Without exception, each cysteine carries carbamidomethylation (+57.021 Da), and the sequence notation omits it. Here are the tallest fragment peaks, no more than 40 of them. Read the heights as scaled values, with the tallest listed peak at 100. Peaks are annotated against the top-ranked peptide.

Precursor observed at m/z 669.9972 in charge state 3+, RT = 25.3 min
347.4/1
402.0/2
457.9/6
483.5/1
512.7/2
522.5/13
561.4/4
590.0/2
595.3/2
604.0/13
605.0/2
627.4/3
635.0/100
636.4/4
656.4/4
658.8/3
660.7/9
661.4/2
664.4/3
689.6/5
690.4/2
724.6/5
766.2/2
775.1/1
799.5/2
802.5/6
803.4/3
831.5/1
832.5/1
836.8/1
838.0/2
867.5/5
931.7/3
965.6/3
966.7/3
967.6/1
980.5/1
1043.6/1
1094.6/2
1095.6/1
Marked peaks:
561.4 → y5
802.5 → y7
965.6 → y8
1094.6 → y9
457.9 → b7^2
1043.6 → b8
522.5 → b8^2
604.0 → b9^2
660.7 → b10^2
724.6 → b11^2
931.7 → b15^2
803.4 → y7 13C
1095.6 → y9 13C
Best match: HRYEVNDEYIQTLAEK (near certain)
Formula: C88H134N24O30; Calculated mass: 2006.9698 Da; Share of listed intensity explained: 30%; Cleavages seen: 6 of 15; Source protein: CTP synthase (pyrG, A0AAC9QYV7); Protein positions: 464-479; Species: Eubacterium limosum; Order not shown by the fragments: H1-D7, T12-E15

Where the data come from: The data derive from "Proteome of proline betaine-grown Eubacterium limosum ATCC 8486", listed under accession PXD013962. Species: Eubacterium limosum. The peptides come from proteins digested with trypsin. The spectra were recorded on Orbitrap Fusion. Fragment m/z values are accurate only to about 0.5.